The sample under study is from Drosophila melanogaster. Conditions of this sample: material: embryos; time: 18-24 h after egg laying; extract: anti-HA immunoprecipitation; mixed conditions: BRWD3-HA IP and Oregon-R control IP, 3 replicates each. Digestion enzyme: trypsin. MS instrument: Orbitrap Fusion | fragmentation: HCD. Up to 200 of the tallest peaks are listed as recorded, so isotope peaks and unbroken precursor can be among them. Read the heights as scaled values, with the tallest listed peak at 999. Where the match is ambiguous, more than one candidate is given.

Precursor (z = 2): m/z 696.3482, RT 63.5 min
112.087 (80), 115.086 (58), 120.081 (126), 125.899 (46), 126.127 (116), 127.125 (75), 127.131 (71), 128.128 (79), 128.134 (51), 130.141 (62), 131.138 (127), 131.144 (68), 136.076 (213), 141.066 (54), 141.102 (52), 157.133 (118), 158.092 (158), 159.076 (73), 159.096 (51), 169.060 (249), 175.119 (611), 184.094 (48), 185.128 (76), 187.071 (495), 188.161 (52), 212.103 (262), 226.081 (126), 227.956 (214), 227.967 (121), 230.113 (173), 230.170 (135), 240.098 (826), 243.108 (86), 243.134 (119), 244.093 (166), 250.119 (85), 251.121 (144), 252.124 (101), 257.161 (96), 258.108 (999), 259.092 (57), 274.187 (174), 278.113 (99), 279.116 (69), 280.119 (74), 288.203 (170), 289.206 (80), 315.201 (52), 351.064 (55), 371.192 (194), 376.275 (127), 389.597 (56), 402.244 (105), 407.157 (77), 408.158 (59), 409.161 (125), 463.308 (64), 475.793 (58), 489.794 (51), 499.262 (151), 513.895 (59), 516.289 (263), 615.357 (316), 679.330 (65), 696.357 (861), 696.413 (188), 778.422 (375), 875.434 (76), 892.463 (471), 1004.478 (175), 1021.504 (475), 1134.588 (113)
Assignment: (+42.01)-GSALENYVNQVR (prob. 99%)
Formula: C59H94N18O21; Monoisotopic mass: 1390.6841 Da; Precursor mass error: -1.6 ppm; Bonds covered: 10 of 11; Order not fixed by the main ion series: G1-S2
Peak identities: b3 = 258.108 | b3-H2O = 240.098 | y1 = 175.119 | b2 = 187.071 | y8 = 1021.504 | y7 = 892.463 | y6 = 778.422 | y5 = 615.357 | y4 = 516.289 | b2-H2O = 169.060 | immonium Y = 136.076 | b4 = 371.192 | y8-NH3 = 1004.478 | y2 = 274.187 | a3 = 230.113 | int. EN = 244.093 | y1-NH3 = 158.092 | y4-NH3 = 499.262 | tag reporter = 131.138 | int. EN-H2O = 226.081 | int. LE = 243.134 | int. AL-CO = 157.133 | tag reporter = 126.127 | y9 = 1134.588 | y3 = 402.244 | int. NY = 278.113 | y2-NH3 = 257.161 | int. NQ = 243.108 | int. NY-CO = 250.119 | immonium R-NH3 = 112.087 | tag reporter = 128.128 | int. ENY = 407.157 | int. AL = 185.128 | y7-NH3 = 875.434 | tag reporter = 127.125 | a2 = 159.076 | tag reporter = 127.131 | tag reporter = 131.144 | tag reporter = 130.141 | y1-NH3 M+1 = 159.096 | tag reporter = 128.134